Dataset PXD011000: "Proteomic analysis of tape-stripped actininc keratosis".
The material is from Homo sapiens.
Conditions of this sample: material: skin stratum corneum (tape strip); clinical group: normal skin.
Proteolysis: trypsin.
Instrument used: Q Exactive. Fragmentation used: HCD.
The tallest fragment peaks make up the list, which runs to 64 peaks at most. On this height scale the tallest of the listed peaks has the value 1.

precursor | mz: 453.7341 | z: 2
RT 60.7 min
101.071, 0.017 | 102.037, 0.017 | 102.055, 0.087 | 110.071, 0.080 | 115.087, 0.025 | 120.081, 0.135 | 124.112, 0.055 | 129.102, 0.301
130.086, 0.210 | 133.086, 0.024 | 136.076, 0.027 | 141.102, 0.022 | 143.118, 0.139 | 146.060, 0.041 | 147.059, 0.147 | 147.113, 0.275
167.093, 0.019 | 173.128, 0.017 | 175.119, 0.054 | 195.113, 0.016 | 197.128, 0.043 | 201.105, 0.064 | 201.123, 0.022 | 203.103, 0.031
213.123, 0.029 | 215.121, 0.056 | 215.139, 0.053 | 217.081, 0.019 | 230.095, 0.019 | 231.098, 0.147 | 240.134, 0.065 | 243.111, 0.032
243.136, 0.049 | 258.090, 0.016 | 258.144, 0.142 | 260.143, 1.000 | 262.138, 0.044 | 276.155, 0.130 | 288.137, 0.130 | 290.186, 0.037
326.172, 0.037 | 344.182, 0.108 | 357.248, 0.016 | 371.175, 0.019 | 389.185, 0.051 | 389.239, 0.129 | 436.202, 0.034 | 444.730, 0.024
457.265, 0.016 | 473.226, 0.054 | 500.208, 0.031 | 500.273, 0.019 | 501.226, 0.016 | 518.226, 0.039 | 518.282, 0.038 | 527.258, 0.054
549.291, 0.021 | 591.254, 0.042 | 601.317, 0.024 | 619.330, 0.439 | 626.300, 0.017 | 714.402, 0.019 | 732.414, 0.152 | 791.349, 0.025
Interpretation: KMEELEK
Probability: 80%
Could also be: EKMEEIK, 15%
The fragments do not clearly separate these candidates.
Measured neutral mass: 905.454 Da
Peak assignments under the best match:
* 260.143 = b(2)
* 129.102 = y(1)-H2O
* 147.113 = y(1)
* 130.086 = y(1)-NH3
* 258.144 = y(2)-H2O
* 276.155 = y(2)
* 389.239 = y(3)
* 102.055 = imm. E
* 215.139 = EL-CO internal
* 389.185 = b(3)
* 243.136 = EL internal
* 518.226 = b(4)
* 518.282 = y(4)
* 444.730 = precursor-H2O 2+
* 371.175 = b(3)-H2O
* 500.273 = y(4)-H2O